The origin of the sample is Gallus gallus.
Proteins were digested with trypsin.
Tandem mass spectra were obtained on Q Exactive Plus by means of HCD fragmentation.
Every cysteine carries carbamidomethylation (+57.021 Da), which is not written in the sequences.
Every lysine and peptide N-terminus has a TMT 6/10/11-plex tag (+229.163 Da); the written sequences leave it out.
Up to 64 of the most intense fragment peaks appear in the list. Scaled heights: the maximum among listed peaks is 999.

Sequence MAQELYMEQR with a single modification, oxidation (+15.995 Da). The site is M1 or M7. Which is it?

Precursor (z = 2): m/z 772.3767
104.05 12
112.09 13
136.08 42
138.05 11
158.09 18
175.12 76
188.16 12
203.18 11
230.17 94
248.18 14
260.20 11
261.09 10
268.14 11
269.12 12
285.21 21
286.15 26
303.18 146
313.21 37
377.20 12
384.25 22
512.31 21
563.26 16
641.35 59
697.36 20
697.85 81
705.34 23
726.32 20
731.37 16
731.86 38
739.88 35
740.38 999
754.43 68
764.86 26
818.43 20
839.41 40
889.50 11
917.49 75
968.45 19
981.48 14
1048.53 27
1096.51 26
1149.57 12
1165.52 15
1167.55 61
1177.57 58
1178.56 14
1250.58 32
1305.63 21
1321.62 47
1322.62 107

Putting the modification on M1 matches y6 at 839.41, y8 at 1096.51 and y9 at 1167.55; putting it on M7 does not. Assigned site M1: M[Oxidation]AQELYMEQR.

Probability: 0.99
Peaks accounted for:
* 175.12 = y1
* 303.18 = y2
* 563.26 = y4
* 726.32 = y5
* 839.41 = y6
* 968.45 = y7
* 1096.51 = y8
* 1167.55 = y9
* 377.20 = b1
* 705.34 = b4
* 818.43 = b5
* 981.48 = b6
* 158.09 = y1-NH3
* 286.15 = y2-NH3
* 384.25 = b2-CH4SO
* 512.31 = b3-CH4SO
* 641.35 = b4-CH4SO
* 754.43 = b5-CH4SO
* 917.49 = b6-CH4SO
* 1048.53 = b7-CH4SO
* 1177.57 = b8-CH4SO
* 1305.63 = b9-CH4SO
* 740.38 = p-CH4SO++
* 104.05 = immonium M
* 112.09 = immonium R-NH3
* 136.08 = immonium Y
* 230.17 = whole tag